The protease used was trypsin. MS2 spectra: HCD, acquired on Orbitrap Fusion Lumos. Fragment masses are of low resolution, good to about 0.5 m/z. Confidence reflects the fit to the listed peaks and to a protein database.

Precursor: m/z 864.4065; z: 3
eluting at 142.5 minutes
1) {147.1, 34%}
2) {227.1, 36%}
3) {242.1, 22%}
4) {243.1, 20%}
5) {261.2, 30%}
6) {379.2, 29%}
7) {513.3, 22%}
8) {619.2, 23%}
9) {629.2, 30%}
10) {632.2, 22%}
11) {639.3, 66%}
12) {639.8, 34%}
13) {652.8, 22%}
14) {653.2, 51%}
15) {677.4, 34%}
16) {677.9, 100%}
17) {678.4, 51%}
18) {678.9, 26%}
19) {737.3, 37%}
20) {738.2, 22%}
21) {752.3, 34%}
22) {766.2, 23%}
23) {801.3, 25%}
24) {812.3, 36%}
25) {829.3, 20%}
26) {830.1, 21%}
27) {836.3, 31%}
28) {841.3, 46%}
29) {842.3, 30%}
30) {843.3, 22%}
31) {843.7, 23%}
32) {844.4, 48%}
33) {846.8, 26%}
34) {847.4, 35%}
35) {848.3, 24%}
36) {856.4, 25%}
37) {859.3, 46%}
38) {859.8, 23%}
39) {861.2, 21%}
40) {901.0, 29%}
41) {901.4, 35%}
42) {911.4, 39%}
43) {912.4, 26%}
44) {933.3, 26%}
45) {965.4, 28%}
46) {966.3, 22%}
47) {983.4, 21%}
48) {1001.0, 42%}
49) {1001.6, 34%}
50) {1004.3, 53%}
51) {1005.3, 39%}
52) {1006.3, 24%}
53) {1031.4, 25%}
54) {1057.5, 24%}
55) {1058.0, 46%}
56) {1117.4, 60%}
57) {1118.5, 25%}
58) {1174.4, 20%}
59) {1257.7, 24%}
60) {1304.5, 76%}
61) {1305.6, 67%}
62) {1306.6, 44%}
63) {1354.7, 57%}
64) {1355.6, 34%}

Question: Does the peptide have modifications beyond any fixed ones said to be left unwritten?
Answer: Yes; oxidation on M1 and carbamidomethylation on C3.

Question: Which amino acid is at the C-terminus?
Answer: K (lysine).

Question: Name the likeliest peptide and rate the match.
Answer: M[Oxidation]LC[Carbamidomethyl]EQYYLVAPELEVEEFNAK
How sure: 99%
Other possibilities: none

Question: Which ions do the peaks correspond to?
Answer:
147.1 → y1
261.2 → b2
653.2 → y11(2+)
737.3 → y6
738.2 → y6 isotope
836.3 → y7
841.3 → b6
842.3 → b6 isotope
965.4 → y8
966.3 → y8 isotope
983.4 → b16-H2O(2+)
1004.3 → b7
1005.3 → b7 isotope
1117.4 → b8
1118.5 → b8 isotope
1304.5 → y11
1305.6 → y11 isotope

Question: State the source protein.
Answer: [Pyruvate dehydrogenase (acetyl-transferring)] kinase isozyme 3, mitochondrial (Pdk3, Q922H2), residues 206 to 226.

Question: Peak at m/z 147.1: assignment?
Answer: The ion y1 gives the peak at m/z 147.1; it corresponds to the last residue (K), charge 1+.

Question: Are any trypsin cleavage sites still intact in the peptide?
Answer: Missed sites: 0.

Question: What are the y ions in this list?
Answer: y1, y6, y7, y8 and y11.